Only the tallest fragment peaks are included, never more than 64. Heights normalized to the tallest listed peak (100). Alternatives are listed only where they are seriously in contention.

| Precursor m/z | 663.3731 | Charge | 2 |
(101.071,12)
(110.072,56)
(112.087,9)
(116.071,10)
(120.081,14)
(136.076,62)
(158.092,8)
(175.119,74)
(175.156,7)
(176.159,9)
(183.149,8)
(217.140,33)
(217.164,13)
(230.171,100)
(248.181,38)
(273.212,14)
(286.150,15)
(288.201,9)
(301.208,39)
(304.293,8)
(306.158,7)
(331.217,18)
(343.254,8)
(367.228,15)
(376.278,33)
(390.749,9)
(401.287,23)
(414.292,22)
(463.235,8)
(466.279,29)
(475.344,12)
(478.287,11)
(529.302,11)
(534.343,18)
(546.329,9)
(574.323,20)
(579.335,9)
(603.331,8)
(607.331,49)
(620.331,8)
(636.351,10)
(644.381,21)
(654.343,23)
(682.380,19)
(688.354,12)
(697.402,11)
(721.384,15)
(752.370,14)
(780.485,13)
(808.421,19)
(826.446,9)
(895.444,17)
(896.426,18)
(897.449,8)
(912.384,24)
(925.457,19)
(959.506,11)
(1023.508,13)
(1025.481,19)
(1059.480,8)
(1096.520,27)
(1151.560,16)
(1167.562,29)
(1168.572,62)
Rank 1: [+229.1629]-HSLDQDLLR
Assignment confidence: strong
Chemical formula: C54[13C]4H97N16[15N]O18
Precursor mass error: +1.1 ppm
Bonds covered: 5 of 8
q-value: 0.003
Protein: Serine/threonine-protein kinase TAO2 (Taok2, Q9JLS3)
Protein's organism: Rattus norvegicus
Observed mass: 1324.732 Da
Residues the ladder does not order: S2-D4, Q5-D6
Matched peaks: [(101.071, "immonium Q"), (110.072, "immonium H"), (112.087, "immonium R-NH3"), (158.092, "y1-NH3"), (175.119, "y1"), (230.171, "intact tag"), (288.201, "y2"), (367.228, "b1"), (401.287, "y3"), (463.235, "b6(2+)"), (644.381, "y5"), (682.380, "b4"), (925.457, "b6"), (959.506, "y8")]
Probable co-eluting peptide: [+229.1629]-ALC[+57.0215]FSSQQR, charge 2, m/z 663.35; its peaks: b2 414.292, b3 574.323, y6 752.370, b5 808.421, b7 1023.508, y8 1025.481

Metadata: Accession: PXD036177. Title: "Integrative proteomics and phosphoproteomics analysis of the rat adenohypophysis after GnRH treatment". The sample was obtained from Rattus norvegicus. The sample: material: adenohypophysis; multiplexed conditions: negative control and GnRH (gonadorelin) treated. The protein sample was treated with trypsin for digestion. For these measurements the instrument was Q Exactive HF and fragmentation was done by HCD.